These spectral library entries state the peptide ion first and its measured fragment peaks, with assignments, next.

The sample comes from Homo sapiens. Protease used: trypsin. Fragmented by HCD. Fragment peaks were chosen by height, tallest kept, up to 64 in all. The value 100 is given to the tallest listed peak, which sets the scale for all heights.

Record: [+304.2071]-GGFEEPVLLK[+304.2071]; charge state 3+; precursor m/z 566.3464
110.071 8
120.081 12 immonium F
136.076 5
167.082 4
169.133 22
175.119 4
184.108 4
197.128 14
199.180 5
200.139 4
210.087 3
212.103 44
225.123 9
228.134 3
229.118 4
230.171 17
232.178 5
233.180 8
241.082 3
243.134 9
280.165 3
294.688 4
305.215 16 cleaved tag
310.212 4 int(PVL)
325.187 17
339.213 3
342.201 7
342.713 3
351.230 8
388.289 9
406.262 3
418.299 5
419.259 11 b2
451.321 100 y1
505.331 6
510.320 4
538.331 9 a3
548.336 7
564.405 37 y2
588.368 11
606.379 18
649.348 12
663.381 3
667.373 5 a4
676.396 3
677.414 15
677.490 22 y3
694.408 17
695.366 31 b4
701.452 6
719.462 40
762.432 12
763.434 21
776.555 4 y4
796.415 10 a5
807.490 14
818.531 12
824.411 74 b5
920.576 4
921.467 3 b6
947.568 10
992.540 3 a7
1018.603 4
1020.531 7 b7
Conf.: confident

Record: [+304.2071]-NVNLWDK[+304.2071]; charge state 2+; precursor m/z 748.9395
110.071 33
120.081 12
136.076 8
175.119 17
230.172 51
232.178 13
233.181 21
305.216 63 cleaved tag
323.227 7
376.290 6
388.289 24
390.305 20
391.266 9 a1
404.284 12
418.300 43
419.260 49 b1
433.274 7
451.322 100 y1
461.343 6
490.333 13 a2
518.325 22 b2
546.359 38
562.355 6
564.405 6
566.349 24 y2
579.381 15
589.366 10
604.372 7 a3
631.452 6
632.371 47 b3
659.444 27
708.425 15
717.426 15
718.469 15
740.928 14
745.455 36 b4
752.427 26 y3
753.432 30
790.485 22
839.465 19
865.514 6 y4
866.513 14
903.536 7
919.526 15
932.536 17
952.548 14
979.557 8 y5
980.557 15
1046.559 10 b6
1047.567 34
1064.588 7
1065.583 8
1079.627 8
1080.605 14
1193.683 11
1268.723 9
1319.724 12
1323.728 12
1335.753 22
1336.750 45
1337.753 58
1340.759 41
1341.761 43
1342.765 48
Conf.: confident

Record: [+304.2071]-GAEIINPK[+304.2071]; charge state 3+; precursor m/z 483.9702
110.071 100
112.087 2
115.052 3
120.069 2
120.081 20
136.076 16
156.077 10
175.119 5
207.643 5
221.640 2
225.098 2
230.172 8
232.178 2
233.181 4
235.119 5
248.195 2
253.093 4
253.130 5
257.139 2
274.691 9 y2^2
285.135 3
305.216 19 cleaved tag
314.686 3
322.242 3
323.226 11
348.259 4
362.237 2 b1
376.254 7
378.269 4
388.289 7
405.280 3 a2
406.263 2
418.301 3
420.244 13
433.274 18 b2
442.274 9
450.316 2
451.322 39 y1
456.279 8
461.303 2
465.746 2
477.302 5
529.308 2
534.322 4 a3
535.318 2
548.375 22 y2
552.675 2
562.315 35 b3
564.404 6
598.391 11
605.338 6
618.387 7
642.391 2
647.409 4 a4
648.410 4
662.416 2 y3
673.381 2
675.401 20 b4
682.858 3
690.415 2
691.418 3
718.423 6
789.487 2
792.425 5
Conf.: confident

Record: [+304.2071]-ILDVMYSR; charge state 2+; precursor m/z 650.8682
110.071 11
112.087 5 immonium R-17
115.087 3
116.071 2
120.081 3
136.076 24 immonium Y
158.093 9 y1-17
175.119 32 y1
202.119 2
203.122 2 int(VM-28)
227.746 3
230.172 7
231.116 5 int(VM)
232.178 2
233.182 4
245.124 12 y2-17
251.102 3 int(YS)
262.151 7 y2
267.115 4
305.216 7 cleaved tag
328.188 6 int(LDV)
346.143 3 int(DVM)
390.306 9 a1
408.189 9 y3-17
418.300 14 b1
425.214 4 y3
434.257 4
451.324 7
459.227 2 int(LDVM)
508.281 2
531.383 4 b2
539.227 5 y4-17
556.253 7 y4
625.883 2
637.311 3 y5-18
638.298 3 y5-17
646.412 40 b3
655.322 100 y5
745.480 24 b4
753.323 3 y6-17
770.348 7 y6
876.519 19 b5
883.435 14 y7
996.518 4
1050.524 3
1053.537 3
1068.545 4
1071.561 4
1111.561 2
1121.571 4
1122.563 13
1126.583 8
1128.576 8
1138.591 20
1139.588 51
1140.588 70
1143.597 33
1144.601 37
1145.606 41
1167.584 2
1168.589 4
1170.594 3
1171.595 3
1172.598 4
Conf.: confident

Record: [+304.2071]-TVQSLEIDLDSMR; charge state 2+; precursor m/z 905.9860
110.071 8
112.087 3 immonium R-17
120.081 5
136.076 6
158.092 6 y1-17
175.119 30 y1
183.428 3
183.539 4
191.085 3
219.080 3
230.171 4
232.178 3
233.181 7
289.133 4 y2-17
305.215 8 cleaved tag
306.159 4 y2
362.239 3
376.164 4 y3-17
378.268 3 a1
393.191 64 y3
395.189 4
406.264 20 b1
451.321 6
477.338 3 a2
505.333 11 b2
508.218 5 y4
621.302 50 y5
633.391 10 b3
702.412 3 b4-18
720.423 9 b4
736.328 5 y6
833.506 6 b5
849.410 9 y7
850.415 9 y7+i
897.479 5
962.550 10 b6
963.553 13
978.453 4 y8
979.457 4 y8+i
1076.639 3
1092.540 5
1178.571 5 y10
1179.573 12
1190.661 5 b8
1191.663 11
1289.613 4 y11-17
1290.610 5 y11-17+i
1306.630 3 y11
1307.632 9
1406.700 13
1419.776 5
1507.745 6
1578.782 3
1579.783 6
1606.792 3
1607.795 3
1632.803 9
1633.799 20
1649.821 27
1650.819 80
1651.818 100
1657.837 10
1678.812 3
1679.819 4
Conf.: confident